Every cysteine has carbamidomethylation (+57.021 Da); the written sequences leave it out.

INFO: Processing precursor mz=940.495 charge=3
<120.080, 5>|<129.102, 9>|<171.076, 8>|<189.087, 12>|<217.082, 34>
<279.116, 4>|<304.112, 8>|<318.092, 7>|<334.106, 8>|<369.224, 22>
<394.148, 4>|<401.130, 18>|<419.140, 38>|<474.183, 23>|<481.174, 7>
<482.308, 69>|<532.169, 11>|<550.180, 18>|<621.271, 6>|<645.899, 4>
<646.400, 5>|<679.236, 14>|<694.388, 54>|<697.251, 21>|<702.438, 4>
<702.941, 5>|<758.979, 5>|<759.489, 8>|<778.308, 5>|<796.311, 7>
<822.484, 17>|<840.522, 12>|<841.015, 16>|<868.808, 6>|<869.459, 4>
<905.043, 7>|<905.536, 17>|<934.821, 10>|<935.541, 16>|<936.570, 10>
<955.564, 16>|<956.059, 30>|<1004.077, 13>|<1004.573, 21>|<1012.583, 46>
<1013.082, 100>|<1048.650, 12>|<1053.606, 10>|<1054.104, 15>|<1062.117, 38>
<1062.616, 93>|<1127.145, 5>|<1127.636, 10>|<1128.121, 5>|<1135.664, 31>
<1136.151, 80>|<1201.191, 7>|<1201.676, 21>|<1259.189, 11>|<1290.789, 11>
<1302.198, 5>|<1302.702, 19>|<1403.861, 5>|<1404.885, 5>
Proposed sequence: TDSDMFVNTEYLINKLLKPDLPPR
Confidence in the match: confident
Alternatives: none found
Modifications: none; Theoretical neutral mass: 2818.4575 Da; Explained intensity: 73%; Neutral mass: 2818.463 Da; Order not shown by the fragments: T1-D2, N14-K15, P19-D20, P22-R24
Peaks accounted for:
<120.080, 5> [immonium F]|<129.102, 9> [?]|<171.076, 8> [?]|<189.087, 12> [a2]|<217.082, 34> [b2]
<279.116, 4> [int MF]|<304.112, 8> [b3]|<318.092, 7> [int DSD]|<334.106, 8> [int SDM]|<369.224, 22> [y3]
<394.148, 4> [?]|<401.130, 18> [b4-H2O]|<419.140, 38> [b4]|<474.183, 23> [?]|<481.174, 7> [int SDMF]
<482.308, 69> [y4]|<532.169, 11> [b5-H2O]|<550.180, 18> [b5]|<621.271, 6> [?]|<645.899, 4> [y11++]
<646.400, 5> [y11++ M+1]|<679.236, 14> [b6-H2O]|<694.388, 54> [y6]|<697.251, 21> [b6]|<702.438, 4> [y12++]
<702.941, 5> [y12++ M+1]|<758.979, 5> [y13++]|<759.489, 8> [?]|<778.308, 5> [b7-H2O]|<796.311, 7> [b7]
<822.484, 17> [y7]|<840.522, 12> [y14++]|<841.015, 16> [?]|<868.808, 6> [?]|<869.459, 4> [?]
<905.043, 7> [y15++]|<905.536, 17> [?]|<934.821, 10> [parent-NH3+++]|<935.541, 16> [?]|<936.570, 10> [?]
<955.564, 16> [y16++]|<956.059, 30> [y16++ M+1]|<1004.077, 13> [y17-NH3++]|<1004.573, 21> [y17-NH3++ M+1]|<1012.583, 46> [y17++]
<1013.082, 100> [y17++ M+1]|<1048.650, 12> [y9]|<1053.606, 10> [y18-NH3++]|<1054.104, 15> [y18-NH3++ M+1]|<1062.117, 38> [y18++]
<1062.616, 93> [y18++ M+1]|<1127.145, 5> [y19-NH3++]|<1127.636, 10> [?]|<1128.121, 5> [?]|<1135.664, 31> [?]
<1136.151, 80> [?]|<1201.191, 7> [?]|<1201.676, 21> [?]|<1259.189, 11> [?]|<1290.789, 11> [y11]
<1302.198, 5> [y22++]|<1302.702, 19> [?]|<1403.861, 5> [y12]|<1404.885, 5> [?]

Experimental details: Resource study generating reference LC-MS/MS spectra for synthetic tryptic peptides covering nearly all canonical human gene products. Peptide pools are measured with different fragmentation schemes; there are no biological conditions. Sample conditions: run type: standard. Peptides were fragmented with HCD. Sample: chemically synthesised peptides.